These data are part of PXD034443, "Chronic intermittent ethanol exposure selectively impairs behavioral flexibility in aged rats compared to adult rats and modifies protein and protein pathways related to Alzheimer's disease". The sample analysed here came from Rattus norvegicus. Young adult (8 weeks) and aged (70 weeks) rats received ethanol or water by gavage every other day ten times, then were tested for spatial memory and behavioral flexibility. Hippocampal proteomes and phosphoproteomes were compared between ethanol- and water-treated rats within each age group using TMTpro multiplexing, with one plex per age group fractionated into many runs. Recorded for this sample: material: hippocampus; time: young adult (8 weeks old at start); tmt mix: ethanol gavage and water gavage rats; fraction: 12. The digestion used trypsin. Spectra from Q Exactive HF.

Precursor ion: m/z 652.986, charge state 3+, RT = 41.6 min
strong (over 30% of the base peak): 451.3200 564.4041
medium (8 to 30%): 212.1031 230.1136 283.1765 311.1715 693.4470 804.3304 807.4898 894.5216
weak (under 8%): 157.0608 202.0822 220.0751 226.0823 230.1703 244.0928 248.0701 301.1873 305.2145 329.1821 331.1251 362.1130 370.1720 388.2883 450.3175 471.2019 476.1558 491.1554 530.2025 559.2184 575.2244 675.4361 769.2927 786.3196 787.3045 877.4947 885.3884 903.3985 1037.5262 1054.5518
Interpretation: AGTVC(+57.02)SGNGVC(+57.02)SNELK(+304.21) - 0.99
PTMs: carbamidomethylation on C5, carbamidomethylation on C11 and a TMTpro tag on K16
Molecular formula: C72[13C]7H134N22[15N]2O29S2
Monoisotopic mass: 1955.9366 Da
Matched intensity: 85%
Bond coverage: 9 of 15
Order not fixed by the main ion series: A1-T3, C5-G9
Annotated peaks:
  202.0822 internal SN
  212.1031 b3-H2O
  220.0751 internal C(+57.02)S-CO
  226.0823 internal NE-H2O
  230.1136 b3
  244.0928 internal NE
  248.0701 internal C(+57.02)S
  301.1873 a4
  305.2145 cleaved tag
  311.1715 b4-H2O
  329.1821 b4
  331.1251 internal SNE
  362.1130 internal C(+57.02)SN
  451.3200 y1
  471.2019 b5-H2O
  491.1554 internal C(+57.02)SNE
  564.4041 y2
  675.4361 y3-H2O
  693.4470 y3
  786.3196 b9-H2O
  787.3045 b9-NH3
  804.3304 b9
  807.4898 y4
  877.4947 y5-NH3
  885.3884 b10-H2O
  894.5216 y5
  903.3985 b10
  1037.5262 y6-NH3
  1054.5518 y6